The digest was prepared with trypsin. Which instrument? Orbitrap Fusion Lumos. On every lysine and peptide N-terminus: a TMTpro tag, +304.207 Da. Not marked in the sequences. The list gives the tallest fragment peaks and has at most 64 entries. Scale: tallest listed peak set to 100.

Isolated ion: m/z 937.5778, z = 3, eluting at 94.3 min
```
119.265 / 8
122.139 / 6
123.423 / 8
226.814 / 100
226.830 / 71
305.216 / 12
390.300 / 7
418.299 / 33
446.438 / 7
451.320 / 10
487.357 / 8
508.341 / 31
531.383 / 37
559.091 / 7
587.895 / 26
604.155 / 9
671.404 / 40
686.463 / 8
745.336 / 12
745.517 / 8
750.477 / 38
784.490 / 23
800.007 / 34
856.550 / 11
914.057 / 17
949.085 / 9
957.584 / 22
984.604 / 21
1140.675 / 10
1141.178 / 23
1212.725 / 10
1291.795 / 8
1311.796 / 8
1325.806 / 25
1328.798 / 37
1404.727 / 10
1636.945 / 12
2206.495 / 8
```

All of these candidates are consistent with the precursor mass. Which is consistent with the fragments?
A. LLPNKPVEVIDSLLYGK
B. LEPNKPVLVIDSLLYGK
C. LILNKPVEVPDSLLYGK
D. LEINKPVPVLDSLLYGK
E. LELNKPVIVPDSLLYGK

Pick A, LLPNKPVEVIDSLLYGK.

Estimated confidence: almost certain
Peak identities:
tag ion	305.216
a1	390.300
b1	418.299
y1	451.320
y2	508.341
b2	531.383
b5(2+)	587.895
y3	671.404
b8(2+)	750.477
y4	784.490
b9(2+)	800.007
b10(2+)	856.550
b11(2+)	914.057
b12(2+)	957.584
y6	984.604
y15(2+)	1140.675
y15(2+) iso1	1141.178
y8	1212.725
y9	1311.796
y12	1636.945